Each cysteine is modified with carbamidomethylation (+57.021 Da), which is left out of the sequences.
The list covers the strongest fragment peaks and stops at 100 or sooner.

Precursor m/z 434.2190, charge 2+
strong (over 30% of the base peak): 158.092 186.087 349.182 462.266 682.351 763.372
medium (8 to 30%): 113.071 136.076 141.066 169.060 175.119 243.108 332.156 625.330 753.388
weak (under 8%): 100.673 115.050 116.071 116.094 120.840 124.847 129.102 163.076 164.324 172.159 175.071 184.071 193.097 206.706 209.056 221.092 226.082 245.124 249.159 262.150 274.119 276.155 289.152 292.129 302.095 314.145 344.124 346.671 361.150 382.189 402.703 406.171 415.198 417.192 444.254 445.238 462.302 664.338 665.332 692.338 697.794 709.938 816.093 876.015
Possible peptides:
1. NAGYISSR (secure)
Modified residues: none
Elemental formula: C36H58N12O13
Theoretical neutral mass: 866.4246 Da
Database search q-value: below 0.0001
Precursor neutral mass: 866.423 Da
Ions assigned: {"immonium Y": 136.08, "a(2)": 158.09, "b(2)-NH3": 169.06, "internal-SS": 175.07, "y(1)": 175.12, "b(2)": 186.09, "internal-GY-CO": 193.10, "internal-GY": 221.09, "b(3)-NH3": 226.08, "b(3)": 243.11, "y(2)-NH3": 245.12, "y(2)": 262.15, "internal-AGY": 292.13, "y(3)-NH3": 332.16, "y(3)": 349.18, "b(4)": 406.17, "y(4)-H2O": 444.25, "y(4)-NH3": 445.24, "y(4)": 462.27, "y(5)": 625.33, "y(6)-H2O": 664.34, "y(6)": 682.35, "y(7)": 753.39}

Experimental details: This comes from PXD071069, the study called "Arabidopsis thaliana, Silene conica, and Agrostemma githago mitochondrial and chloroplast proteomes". Conditions of this sample: organism: Arabidopsis thaliana; strain: Col-0; material: purified chloroplasts from rosette leaves; time: about 9 weeks after sowing; medium: potting mix, short day (10 h light); extract: PreOmics iST lysis, S-trap tryptic digest. Enzymatic digestion was performed using trypsin. MS instrument: Q Exactive HF | fragmentation: HCD.